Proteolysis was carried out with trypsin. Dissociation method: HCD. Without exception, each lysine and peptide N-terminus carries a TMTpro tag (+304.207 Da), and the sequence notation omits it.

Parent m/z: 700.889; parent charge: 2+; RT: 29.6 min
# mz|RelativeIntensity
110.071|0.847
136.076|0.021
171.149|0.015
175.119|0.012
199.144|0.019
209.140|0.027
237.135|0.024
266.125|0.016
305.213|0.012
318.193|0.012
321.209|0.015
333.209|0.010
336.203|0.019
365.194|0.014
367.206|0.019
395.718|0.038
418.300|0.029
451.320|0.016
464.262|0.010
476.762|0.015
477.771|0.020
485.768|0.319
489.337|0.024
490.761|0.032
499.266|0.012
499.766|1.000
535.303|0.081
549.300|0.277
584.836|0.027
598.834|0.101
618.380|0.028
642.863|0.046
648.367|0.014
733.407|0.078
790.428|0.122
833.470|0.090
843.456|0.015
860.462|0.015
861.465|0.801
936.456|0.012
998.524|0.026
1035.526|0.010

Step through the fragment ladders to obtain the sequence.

Precursor at m/z 700.889 and 2+, hence neutral mass 1399.763 Da.

b series | from N-terminus | start H+ (1.007):
b1 418.300: +417.293 = L/I with the terminal +304.21
b2 489.337: +71.037 = A
b3 618.380: +129.043 = E
b4 733.407: +115.027 = D
b5 790.428: +57.021 = G
b6 861.465: +71.037 = A
b7 998.524: +137.059 = H
Remaining mass between the last b ion and MH+ - H2O: 384.24 = residues left unassigned

So far the sequence reads LAEDGAH<384.24>, with masses in place of the unread parts. Each L may be isoleucine.

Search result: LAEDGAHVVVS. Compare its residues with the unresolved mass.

VVVS weighs 384.237, for the gap of 384.24.
Calculated mass 1399.763 Da; observed 1399.763 Da.

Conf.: secure, 99%
Ions assigned: 499.766: b7++ | 110.071: imm. H | 861.465: b6 | 549.300: b8++ | 790.428: b5 | 598.834: b9++ | 833.470: a6 | 733.407: b4 | 490.761: b7-H2O++ | 418.300: b1 | 618.380: b3 | 209.140: HV-CO internal | 998.524: b7 | 237.135: HV internal | 489.337: b2 | 336.203: HVV internal | 199.144: VV internal | 266.125: GAH internal | 171.149: VV-CO internal | 843.456: b6-H2O | 365.194: GAHV internal | 648.367: b10++ | 305.213: cleaved tag